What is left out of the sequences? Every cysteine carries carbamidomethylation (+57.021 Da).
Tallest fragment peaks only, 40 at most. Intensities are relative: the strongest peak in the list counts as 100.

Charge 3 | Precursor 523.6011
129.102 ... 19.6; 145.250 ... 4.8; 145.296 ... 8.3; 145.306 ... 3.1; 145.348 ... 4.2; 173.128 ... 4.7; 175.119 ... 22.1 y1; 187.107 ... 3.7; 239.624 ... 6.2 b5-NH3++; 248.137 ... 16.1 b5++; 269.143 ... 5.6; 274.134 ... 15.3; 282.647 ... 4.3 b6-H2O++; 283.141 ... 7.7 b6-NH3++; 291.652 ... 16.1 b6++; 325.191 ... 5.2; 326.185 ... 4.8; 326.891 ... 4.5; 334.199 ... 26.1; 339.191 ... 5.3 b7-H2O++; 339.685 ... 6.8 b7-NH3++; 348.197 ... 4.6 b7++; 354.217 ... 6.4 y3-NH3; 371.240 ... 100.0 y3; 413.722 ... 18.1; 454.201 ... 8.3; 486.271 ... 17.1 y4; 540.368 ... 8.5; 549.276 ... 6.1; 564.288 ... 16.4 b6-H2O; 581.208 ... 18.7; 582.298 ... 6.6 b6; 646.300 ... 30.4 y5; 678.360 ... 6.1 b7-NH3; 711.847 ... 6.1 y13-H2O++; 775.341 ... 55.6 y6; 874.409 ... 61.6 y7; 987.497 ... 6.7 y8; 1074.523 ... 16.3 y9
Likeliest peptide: KASAHSIVECDPVR
Reliability: very strong, 99%
Mods: only the fixed ones
Precursor mass error: +2.4 ppm
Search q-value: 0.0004
Precursor neutral mass: 1567.781 Da

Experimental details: Organism of origin: Homo sapiens. Sample details: strain: Caco2; material: cell lysate immunoprecipitate; genotype: control; treatment: anti-KIF11 immunoprecipitation. Protease for the digest: trypsin. Spectra were acquired by HCD fragmentation; the instrument was Q Exactive HF.